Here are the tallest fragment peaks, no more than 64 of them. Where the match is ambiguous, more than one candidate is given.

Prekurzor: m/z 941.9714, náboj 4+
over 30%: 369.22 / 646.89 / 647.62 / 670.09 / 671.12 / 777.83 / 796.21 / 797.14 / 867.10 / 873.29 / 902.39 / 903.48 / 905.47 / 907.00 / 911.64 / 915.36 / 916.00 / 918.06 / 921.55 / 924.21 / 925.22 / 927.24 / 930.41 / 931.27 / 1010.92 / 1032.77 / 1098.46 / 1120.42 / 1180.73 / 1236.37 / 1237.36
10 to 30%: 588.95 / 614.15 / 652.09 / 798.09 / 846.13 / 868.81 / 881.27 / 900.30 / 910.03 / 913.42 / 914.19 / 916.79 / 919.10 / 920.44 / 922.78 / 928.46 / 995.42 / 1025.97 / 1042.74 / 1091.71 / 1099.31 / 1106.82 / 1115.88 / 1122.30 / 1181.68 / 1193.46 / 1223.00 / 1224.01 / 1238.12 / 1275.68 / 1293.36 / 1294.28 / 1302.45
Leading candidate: AVEAEGIPYTYVSSNYFASYFLPSLAQPGATTPPR
Confidence: probable, 90%
Molecular formula: C175H254N40O53; Theoretical neutral mass: 3763.8410 Da; Error: +4.1 ppm; Bond coverage: 13 of 34; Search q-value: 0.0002
What each peak is:
* 369.22 = y(3)
* 796.21 = y(8)
* 924.21 = y(9)
* 995.42 = y(10)
* 902.39 = y(17)²⁺
* 1010.92 = y(19)²⁺
* 1193.46 = y(22)²⁺
* 1236.37 = y(23)²⁺
* 670.09 = b(7)
* 930.41 = b(9)
* 1293.36 = b(12)
* 1106.82 = b(20)²⁺
* 1180.73 = b(21)²⁺
* 1237.36 = b(22)²⁺
* 652.09 = b(7)-H2O
* 797.14 = y(8)+i
* 1294.28 = b(12)+i

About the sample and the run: enzyme=trypsin. Note that fragmentation was by CID. Fragments were measured at unit resolution, so match them within 0.5 m/z.